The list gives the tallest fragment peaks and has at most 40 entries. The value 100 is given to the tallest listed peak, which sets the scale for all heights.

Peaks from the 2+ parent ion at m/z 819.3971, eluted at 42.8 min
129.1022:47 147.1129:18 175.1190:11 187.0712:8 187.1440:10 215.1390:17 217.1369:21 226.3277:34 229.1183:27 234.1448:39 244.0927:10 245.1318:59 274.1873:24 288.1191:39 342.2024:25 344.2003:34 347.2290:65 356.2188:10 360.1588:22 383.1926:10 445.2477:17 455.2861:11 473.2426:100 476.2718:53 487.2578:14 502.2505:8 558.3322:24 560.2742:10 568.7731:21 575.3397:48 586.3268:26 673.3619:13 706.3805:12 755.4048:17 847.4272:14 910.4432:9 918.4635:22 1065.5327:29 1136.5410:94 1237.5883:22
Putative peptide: ADTLTPEECQQFKK
Match confidence: highly likely
Close rivals: none
Modified residues: none
Molecular formula: C70H112N18O25S
Error: +1.8 ppm
Intensity explained: 25%
Cleavages seen: 6 of 13
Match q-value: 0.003
Residues the ladder does not order: A1-D2, P6-E7, E8-K13
Assigned peaks:
129.1022 47 y1-18
147.1129 18 y1
175.1190 11 ?
187.0712 8 b2
187.1440 10 ?
215.1390 17 ?
217.1369 21 ?
226.3277 34 ?
229.1183 27 ?
234.1448 39 ?
244.0927 10 ?
245.1318 59 ?
274.1873 24 ?
288.1191 39 b3
342.2024 25 ?
344.2003 34 ?
347.2290 65 ?
356.2188 10 ?
360.1588 22 ?
383.1926 10 b4-18
445.2477 17 ?
455.2861 11 ?
473.2426 100 ?
476.2718 53 ?
487.2578 14 ?
502.2505 8 b5
558.3322 24 ?
560.2742 10 ?
568.7731 21 y9^2+
575.3397 48 ?
586.3268 26 ?
673.3619 13 ?
706.3805 12 ?
755.4048 17 ?
847.4272 14 ?
910.4432 9 y7
918.4635 22 ?
1065.5327 29 ?
1136.5410 94 y9
1237.5883 22 y10

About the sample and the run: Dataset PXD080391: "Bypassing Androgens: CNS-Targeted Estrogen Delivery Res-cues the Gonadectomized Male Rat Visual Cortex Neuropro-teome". The sample was taken from Rattus norvegicus. Recorded for this sample: strain: Brown Norway; material: visual cortex; treatment: orchiectomy. Digestion was done with trypsin. Data were collected on Orbitrap Exploris 480.